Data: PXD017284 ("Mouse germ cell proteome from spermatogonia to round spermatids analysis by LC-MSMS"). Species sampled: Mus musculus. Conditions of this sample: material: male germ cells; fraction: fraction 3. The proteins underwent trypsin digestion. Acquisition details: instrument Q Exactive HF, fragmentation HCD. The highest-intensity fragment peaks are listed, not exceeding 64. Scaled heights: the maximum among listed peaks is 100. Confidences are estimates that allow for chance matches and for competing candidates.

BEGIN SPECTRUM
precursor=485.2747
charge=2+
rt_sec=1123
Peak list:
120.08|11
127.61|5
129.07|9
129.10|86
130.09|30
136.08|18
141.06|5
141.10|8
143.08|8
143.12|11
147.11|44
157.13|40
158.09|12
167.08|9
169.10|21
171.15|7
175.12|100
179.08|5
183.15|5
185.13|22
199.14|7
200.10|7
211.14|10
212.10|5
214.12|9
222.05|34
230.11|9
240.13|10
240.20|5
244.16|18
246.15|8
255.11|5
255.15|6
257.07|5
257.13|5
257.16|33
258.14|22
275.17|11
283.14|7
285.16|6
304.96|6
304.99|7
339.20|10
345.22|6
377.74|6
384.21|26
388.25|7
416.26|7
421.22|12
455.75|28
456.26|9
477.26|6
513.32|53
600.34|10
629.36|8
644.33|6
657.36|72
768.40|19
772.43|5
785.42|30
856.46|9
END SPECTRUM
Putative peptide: LAQGSPAVAR (firm, 99%)
PTMs: none
Calculated monoisotopic mass: 968.5403 Da
Cleavages seen: 9 of 9
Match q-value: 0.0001
Measured neutral mass: 968.535 Da
Matched peaks: {"141.10": "int(PA-CO)", "157.13": "a2", "158.09": "y1-NH3", "169.10": "int(PA)", "175.12": "y1", "185.13": "b2", "200.10": "int(AQ)", "246.15": "y2", "257.16": "y5(2+)", "339.20": "int(PAVA)", "345.22": "y3", "384.21": "y8-H2O(2+)", "416.26": "y4", "513.32": "y5", "600.34": "y6", "657.36": "y7", "768.40": "y8-NH3", "785.42": "y8", "856.46": "y9"}